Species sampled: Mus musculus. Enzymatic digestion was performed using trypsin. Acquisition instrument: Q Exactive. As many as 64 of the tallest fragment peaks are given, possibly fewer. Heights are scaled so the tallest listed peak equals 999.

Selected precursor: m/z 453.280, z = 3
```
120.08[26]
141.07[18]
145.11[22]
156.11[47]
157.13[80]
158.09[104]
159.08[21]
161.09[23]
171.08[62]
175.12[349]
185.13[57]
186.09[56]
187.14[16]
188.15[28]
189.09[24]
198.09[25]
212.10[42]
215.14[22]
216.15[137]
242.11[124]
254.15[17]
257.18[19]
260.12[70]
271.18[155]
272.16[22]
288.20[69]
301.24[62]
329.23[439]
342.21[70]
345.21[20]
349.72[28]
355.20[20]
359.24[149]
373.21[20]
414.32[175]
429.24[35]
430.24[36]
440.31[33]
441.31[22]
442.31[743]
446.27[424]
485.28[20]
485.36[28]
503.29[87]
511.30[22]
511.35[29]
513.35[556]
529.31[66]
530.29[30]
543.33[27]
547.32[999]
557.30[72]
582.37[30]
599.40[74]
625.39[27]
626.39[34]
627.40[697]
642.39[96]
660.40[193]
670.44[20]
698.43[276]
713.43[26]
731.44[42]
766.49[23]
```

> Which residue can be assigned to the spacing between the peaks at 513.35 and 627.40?
The difference is 114.05, which corresponds to asparagine (N), residue mass 114.04.

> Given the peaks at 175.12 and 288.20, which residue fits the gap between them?
That is a gap of 113.08, so it matches leucine or isoleucine (L/I) (residue mass 113.08).

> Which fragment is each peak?
mz,ion
141.07,int SA-H2O
145.11,whole tag
157.13,int LA-CO
158.09,y1-NH3
159.08,int SA
161.09,int TS-CO
171.08,int TS-H2O
175.12,y1
185.13,int LA
186.09,int AN
187.14,int LT-CO
188.15,a1
189.09,int TS
215.14,int LT
216.15,b1
242.11,int TSA-H2O
254.15,int SAL-H2O
260.12,int TSA
271.18,y2-NH3
272.16,int SAL
288.20,y2
301.24,a2
329.23,b2
342.21,y3-NH3
359.24,y3
373.21,int ALTS
414.32,a3
429.24,y4-NH3
442.31,b3
446.27,y4
485.36,a4
513.35,b4
529.31,y5-H2O
530.29,y5-NH3
547.32,y5
599.40,a5
627.40,b5
642.39,y6-H2O
660.40,y6
670.44,a6
698.43,b6
713.43,y7-H2O
731.44,y7

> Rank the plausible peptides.
- (itraq4)-ALLANALTSALR (confidence 0.99)

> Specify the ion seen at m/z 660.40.
m/z 660.40 corresponds to y6, i.e. the last 6 residues (LTSALR), charge 1+.

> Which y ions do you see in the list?
y1, y2, y3, y4, y5, y6 and y7.